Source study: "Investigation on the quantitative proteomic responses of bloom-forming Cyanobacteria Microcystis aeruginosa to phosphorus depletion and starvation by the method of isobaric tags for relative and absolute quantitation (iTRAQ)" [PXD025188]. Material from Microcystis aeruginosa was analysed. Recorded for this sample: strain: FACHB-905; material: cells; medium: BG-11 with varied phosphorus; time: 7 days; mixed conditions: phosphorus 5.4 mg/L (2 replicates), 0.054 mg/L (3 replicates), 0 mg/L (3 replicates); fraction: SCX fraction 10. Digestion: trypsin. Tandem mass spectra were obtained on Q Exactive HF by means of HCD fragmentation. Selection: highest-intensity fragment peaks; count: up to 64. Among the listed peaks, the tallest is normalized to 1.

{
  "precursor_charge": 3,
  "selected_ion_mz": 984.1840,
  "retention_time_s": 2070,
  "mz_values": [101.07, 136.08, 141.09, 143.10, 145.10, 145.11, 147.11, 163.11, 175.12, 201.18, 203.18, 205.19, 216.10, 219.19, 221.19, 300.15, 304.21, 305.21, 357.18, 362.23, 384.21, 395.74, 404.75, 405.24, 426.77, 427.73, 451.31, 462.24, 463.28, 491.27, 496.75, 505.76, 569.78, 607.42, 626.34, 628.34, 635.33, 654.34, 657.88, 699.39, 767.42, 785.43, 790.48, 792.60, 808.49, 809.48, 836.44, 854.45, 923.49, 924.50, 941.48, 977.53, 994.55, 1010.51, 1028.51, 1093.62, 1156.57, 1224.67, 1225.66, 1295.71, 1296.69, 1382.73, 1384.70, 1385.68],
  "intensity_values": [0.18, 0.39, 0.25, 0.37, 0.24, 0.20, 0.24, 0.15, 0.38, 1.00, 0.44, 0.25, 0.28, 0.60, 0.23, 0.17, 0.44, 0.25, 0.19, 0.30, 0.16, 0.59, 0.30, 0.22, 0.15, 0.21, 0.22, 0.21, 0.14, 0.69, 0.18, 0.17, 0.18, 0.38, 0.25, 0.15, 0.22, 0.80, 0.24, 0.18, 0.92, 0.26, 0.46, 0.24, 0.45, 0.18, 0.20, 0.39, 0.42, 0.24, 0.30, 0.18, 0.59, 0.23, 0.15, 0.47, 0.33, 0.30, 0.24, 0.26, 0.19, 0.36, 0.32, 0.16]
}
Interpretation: (+304.21)-GEYLSSSQLDALSAMVADSNK(+304.21)R
Conf.: secure
Modified residues: an iTRAQ 8-plex tag on the N-terminus and an iTRAQ 8-plex tag on K21; Chemical formula: C111[13C]14H208N34[15N]2O43S; Calculated monoisotopic mass: 2949.5327 Da; Cleavages seen: 17 of 21; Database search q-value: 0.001; From protein: Phycocyanin beta subunit (cpcB1, B0JHB5); Taxon: Microcystis aeruginosa; Order taken from the database: L9-D10, A11-L12, A17-D18, S19-N20
Peaks accounted for:
767.42	b4
654.34	b3
491.27	b2
395.74	y4-18(2+)
994.55	y6
1093.62	y7
790.48	y4-18
808.49	y4
304.21	y2(2+)
136.08	imm(Y)
854.45	b5
175.12	y1
607.42	y2
1382.73	y10
1156.57	b8
1384.70	b10
1224.67	y8
362.23	b1
941.48	b6
404.75	y4(2+)
216.10	int. SQ
1295.71	y9
626.34	a3
305.21	intact tag
1010.51	b7-18
836.44	b5-18
357.18	int. QLD
977.53	y6-17
101.07	imm(Q)
300.15	int. LDA
1028.51	b7
463.28	a2